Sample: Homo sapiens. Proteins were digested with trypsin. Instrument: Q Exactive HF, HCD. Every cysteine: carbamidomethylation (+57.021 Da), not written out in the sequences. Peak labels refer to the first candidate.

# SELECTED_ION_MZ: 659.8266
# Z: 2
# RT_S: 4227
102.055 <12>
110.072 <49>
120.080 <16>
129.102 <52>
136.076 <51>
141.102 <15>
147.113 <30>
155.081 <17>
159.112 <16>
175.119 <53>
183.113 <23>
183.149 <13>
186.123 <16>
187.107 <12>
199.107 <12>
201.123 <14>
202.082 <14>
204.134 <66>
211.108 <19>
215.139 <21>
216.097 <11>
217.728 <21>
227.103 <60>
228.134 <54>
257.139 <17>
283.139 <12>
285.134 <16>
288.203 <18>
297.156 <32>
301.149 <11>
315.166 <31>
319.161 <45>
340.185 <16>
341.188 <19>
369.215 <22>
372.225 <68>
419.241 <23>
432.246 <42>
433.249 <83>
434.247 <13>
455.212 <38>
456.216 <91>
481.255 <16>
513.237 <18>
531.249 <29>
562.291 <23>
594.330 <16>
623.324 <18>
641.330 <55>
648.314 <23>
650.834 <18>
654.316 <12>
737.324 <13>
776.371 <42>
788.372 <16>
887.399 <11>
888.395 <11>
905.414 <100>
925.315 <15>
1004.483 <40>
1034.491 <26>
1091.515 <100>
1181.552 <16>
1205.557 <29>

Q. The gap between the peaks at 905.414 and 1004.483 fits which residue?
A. Taking the difference yields 99.069, in agreement with valine (V), residue mass 99.068.

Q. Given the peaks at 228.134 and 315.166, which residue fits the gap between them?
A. The gap is 87.032, which matches serine (S), residue mass 87.032.

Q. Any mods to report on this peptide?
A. No reportable modification.

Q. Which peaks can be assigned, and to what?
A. 175.119 -> y1+ +R, 288.203 -> y2+ +L, 419.241 -> y3+ +M, 648.314 -> y5+ +ND, 776.371 -> y6+ +Q, 905.414 -> y7+ +E, 1004.483 -> y8+ +V, 1091.515 -> y9+ +S, 1205.557 -> y10+ +N, 228.134 -> b2+ +IN, 315.166 -> b3+ +S, 887.399 -> y7-H2O+, 888.395 -> y7-NH3+, 211.108 -> b2-NH3+, 297.156 -> b3-H2O+, 283.139 -> internal-NSV-H2O, 301.149 -> internal-NSV, 102.055 -> E immonium

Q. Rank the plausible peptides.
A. INSVEQNDMLR 99%

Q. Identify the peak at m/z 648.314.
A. Assignment for m/z 648.314: y5+, i.e. the last 5 residues (NDMLR), charge 1+.

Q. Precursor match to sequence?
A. That is an error of +3.0 ppm, since the calculated m/z is 659.8246.

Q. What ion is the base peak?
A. Assignment for m/z 905.414: y7+, i.e. the last 7 residues (EQNDMLR), charge 1+.

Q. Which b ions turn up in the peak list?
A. b2 and b3.